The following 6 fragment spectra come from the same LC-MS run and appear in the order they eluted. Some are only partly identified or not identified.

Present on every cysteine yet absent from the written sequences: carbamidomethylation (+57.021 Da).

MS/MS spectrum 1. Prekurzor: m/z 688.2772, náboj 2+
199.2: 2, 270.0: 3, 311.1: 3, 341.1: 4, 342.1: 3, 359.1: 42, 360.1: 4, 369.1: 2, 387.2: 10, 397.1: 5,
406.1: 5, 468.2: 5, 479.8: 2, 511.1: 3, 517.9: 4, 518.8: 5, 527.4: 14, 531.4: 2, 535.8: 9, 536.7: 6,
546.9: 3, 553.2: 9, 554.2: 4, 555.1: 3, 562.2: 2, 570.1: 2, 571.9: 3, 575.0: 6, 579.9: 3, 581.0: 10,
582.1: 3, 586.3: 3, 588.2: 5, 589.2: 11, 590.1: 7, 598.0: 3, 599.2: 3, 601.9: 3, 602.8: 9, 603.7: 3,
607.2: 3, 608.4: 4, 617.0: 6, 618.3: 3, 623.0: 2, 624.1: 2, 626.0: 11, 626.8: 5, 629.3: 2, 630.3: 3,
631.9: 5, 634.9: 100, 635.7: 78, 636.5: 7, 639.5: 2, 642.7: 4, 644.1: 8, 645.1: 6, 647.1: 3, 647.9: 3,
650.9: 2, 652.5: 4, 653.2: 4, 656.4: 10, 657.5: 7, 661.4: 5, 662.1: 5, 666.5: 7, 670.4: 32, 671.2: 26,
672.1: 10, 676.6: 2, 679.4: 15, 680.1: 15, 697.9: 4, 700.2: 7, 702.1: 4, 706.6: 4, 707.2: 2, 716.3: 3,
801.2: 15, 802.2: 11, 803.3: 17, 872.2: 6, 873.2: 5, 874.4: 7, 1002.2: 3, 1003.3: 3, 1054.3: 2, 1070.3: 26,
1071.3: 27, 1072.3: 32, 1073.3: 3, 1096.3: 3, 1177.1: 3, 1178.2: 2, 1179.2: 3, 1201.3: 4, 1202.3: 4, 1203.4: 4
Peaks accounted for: nothing assigned
Rank 1: unassigned

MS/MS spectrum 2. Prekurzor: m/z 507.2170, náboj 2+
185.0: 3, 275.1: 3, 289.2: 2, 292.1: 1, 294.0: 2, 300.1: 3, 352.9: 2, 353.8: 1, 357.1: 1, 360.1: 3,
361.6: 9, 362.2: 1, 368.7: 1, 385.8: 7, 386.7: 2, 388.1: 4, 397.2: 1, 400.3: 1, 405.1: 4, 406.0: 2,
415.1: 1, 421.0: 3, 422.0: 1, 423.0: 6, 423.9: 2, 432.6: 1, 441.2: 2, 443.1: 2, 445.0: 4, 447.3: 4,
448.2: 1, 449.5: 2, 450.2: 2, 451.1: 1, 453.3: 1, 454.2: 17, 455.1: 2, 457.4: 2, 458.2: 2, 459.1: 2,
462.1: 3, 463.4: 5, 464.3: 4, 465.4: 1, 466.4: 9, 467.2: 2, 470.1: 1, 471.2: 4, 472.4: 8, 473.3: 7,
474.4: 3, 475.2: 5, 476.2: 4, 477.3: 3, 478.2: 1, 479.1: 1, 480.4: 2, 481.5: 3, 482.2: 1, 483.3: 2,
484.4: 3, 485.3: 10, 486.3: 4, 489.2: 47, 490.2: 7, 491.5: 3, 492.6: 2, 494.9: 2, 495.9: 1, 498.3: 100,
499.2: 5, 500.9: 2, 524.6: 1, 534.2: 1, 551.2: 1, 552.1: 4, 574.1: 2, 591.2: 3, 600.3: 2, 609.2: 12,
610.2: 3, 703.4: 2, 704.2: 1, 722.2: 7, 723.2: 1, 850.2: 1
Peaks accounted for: b2-NH3 (275.1) | y6++ (361.6) | b3-NH3 (388.1) | y3 (423.0) | y3 isotope (423.9) | y7++ (443.1) | b4-NH3 (445.0) | b4 (462.1) | parent-H2O++ (498.3) | y4 (552.1) | b5-NH3 (574.1) | y5 (609.2) | y5 isotope (610.2) | y6 (722.2) | y6 isotope (723.2)
Rank 1: QM(diox)LGEEM(ox)K
Confidence: very likely, 90%

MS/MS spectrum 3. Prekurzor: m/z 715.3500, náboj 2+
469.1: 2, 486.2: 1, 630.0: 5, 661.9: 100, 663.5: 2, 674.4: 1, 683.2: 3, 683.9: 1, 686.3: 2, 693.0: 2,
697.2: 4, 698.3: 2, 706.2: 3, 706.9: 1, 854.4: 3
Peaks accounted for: parent-H2O++ (706.2)
Rank 1: M(ox)LAH(ox)CEAVTPIR
Confidence: long shot, 25%
Other possibilities: M(ox)LAHCEAVTP(ox)IR (long shot, 10%)

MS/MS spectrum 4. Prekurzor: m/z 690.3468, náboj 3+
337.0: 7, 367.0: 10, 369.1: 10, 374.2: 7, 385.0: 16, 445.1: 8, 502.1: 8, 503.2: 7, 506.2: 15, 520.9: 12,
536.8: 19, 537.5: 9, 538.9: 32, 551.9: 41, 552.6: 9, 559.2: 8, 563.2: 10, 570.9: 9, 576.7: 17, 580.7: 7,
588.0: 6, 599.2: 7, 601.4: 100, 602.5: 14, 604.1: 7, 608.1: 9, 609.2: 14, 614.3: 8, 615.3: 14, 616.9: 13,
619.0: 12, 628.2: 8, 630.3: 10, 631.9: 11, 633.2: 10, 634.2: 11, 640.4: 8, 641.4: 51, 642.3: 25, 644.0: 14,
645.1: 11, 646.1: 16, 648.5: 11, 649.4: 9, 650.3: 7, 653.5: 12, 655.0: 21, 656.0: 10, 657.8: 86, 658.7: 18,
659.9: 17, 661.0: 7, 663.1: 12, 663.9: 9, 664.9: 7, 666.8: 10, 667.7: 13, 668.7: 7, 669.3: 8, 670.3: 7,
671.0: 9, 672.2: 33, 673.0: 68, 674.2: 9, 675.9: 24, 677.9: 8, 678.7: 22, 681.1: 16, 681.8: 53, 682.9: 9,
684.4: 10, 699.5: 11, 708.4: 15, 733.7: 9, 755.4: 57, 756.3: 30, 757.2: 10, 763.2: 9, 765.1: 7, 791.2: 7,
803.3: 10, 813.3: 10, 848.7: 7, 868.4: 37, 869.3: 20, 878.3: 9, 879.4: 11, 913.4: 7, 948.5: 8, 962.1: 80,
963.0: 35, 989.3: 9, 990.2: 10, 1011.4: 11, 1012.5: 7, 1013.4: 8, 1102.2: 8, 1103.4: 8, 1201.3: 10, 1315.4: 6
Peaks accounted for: y3 (374.2) | y4 (445.1) | b4 (538.9) | b9++ (551.9) | b10++ (601.4) | b5-H2O (608.1) | y6 (641.4) | y6 isotope (642.3) | b11++ (657.8) | parent-H2O+++ (684.4) | y7 (755.4) | y7 isotope (756.3) | b13++ (763.2) | b15++ (848.7) | y8 (868.4) | y8 isotope (869.3) | b8 (989.3) | b9 (1102.2) | b10 (1201.3)
Rank 1: M(ox)EM(diox)VSFSELVLNPVAQVK
Confidence: toss-up, 40%

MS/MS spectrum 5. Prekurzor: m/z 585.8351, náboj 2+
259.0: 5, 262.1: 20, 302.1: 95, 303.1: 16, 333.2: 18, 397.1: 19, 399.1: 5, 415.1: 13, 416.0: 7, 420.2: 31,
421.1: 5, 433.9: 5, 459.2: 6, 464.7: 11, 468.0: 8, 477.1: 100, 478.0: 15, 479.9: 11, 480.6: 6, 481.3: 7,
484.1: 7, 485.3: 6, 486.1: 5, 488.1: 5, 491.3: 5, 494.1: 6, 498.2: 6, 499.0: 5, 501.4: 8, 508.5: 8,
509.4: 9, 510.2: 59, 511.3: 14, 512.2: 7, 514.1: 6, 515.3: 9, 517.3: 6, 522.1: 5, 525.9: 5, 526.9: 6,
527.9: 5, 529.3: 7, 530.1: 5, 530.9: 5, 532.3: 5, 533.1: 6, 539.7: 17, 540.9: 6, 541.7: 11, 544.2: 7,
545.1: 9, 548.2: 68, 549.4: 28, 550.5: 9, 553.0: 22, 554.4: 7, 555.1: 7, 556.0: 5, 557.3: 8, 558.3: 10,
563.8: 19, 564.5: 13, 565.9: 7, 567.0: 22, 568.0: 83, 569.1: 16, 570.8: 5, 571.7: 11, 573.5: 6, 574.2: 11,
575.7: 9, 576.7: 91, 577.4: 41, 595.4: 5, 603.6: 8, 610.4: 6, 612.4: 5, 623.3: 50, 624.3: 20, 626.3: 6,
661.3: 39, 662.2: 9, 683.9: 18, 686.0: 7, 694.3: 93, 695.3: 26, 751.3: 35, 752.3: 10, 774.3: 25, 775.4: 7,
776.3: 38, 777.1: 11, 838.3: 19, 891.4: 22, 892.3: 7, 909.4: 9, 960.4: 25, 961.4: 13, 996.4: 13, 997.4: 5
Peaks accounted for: y2 (262.1) | y3 (333.2) | b3 (397.1) | y4 (420.2) | y4 isotope (421.1) | y5-H2O (459.2) | y5 (477.1) | y5 isotope (478.0) | b4 (510.2) | b4 isotope (511.3) | y6 (548.2) | parent-H2O++ (576.7) | b5 (623.3) | b5 isotope (624.3) | y7 (661.3) | y7 isotope (662.2) | b6 (694.3) | b6 isotope (695.3) | b7 (751.3) | b7 isotope (752.3) | y8 (774.3) | y8 isotope (775.4) | b8 (838.3) | b9-H2O (891.4) | b9-H2O isotope (892.3) | b9 (909.4) | y9 (960.4) | y9 isotope (961.4) | b10 (996.4) | b10 isotope (997.4)
Rank 1: (+26)-ALWLLAGSASR
Confidence: very likely, 90%

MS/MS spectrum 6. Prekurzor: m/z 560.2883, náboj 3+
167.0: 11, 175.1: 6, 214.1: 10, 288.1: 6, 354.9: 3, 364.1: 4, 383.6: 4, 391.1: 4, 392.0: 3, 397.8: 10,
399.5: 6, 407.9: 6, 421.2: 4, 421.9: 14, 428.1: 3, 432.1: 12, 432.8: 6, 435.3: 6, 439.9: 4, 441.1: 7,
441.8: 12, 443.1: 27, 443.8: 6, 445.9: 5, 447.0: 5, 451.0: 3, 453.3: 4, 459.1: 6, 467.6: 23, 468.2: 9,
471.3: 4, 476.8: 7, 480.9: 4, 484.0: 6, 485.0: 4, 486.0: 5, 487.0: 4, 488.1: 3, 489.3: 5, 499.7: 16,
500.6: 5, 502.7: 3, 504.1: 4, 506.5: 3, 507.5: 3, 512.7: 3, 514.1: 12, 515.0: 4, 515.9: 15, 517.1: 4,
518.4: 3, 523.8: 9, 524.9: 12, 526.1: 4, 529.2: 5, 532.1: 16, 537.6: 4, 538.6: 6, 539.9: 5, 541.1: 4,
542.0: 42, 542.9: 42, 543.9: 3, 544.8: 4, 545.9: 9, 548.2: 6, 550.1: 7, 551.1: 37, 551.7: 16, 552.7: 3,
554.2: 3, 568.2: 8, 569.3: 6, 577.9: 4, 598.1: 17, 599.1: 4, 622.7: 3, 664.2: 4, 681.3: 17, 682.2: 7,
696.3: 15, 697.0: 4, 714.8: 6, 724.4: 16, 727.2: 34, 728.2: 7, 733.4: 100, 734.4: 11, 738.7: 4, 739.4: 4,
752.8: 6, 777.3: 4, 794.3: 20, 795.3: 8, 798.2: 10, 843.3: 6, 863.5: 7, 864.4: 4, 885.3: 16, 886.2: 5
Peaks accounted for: y1 (175.1) | b2 (214.1) | y2 (288.1) | b8++ (397.8) | b9-H2O++ (432.1) | y7++ (443.1) | y8++ (499.7) | b6 (568.2) | y4 (598.1) | y4 isotope (599.1) | b7 (681.3) | b7 isotope (682.2) | b13++ (696.3) | y13-H2O++ (724.4) | y5 (727.2) | y5 isotope (728.2) | y13++ (733.4) | b8 (794.3) | b8 isotope (795.3) | y6 (798.2) | y7 (885.3) | y7 isotope (886.2)
Rank 1: VNPGSIILSAEM(diox)M(ox)LR
Confidence: very likely, 90%

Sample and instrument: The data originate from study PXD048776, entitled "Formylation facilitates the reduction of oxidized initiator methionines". Derived from Escherichia coli. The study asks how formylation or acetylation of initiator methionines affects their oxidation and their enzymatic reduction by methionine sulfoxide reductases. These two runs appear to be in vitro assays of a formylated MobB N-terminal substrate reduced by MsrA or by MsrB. In vitro reduction of oxidized formylated substrate by MsrA or MsrB; peptides analysed on a 30 cm C18 nanoLC column with an Easy nLC-1200 coupled to an Orbitrap Fusion Lumos, positive mode, data-dependent acquisition with CID ion-trap MS2. The sample: method: C18 nanoLC, Orbitrap Fusion Lumos, positive mode, DDA CID. Cleaved with trypsin. The fragmentation method was CID. Fragment masses are of low resolution, good to about 0.5 m/z.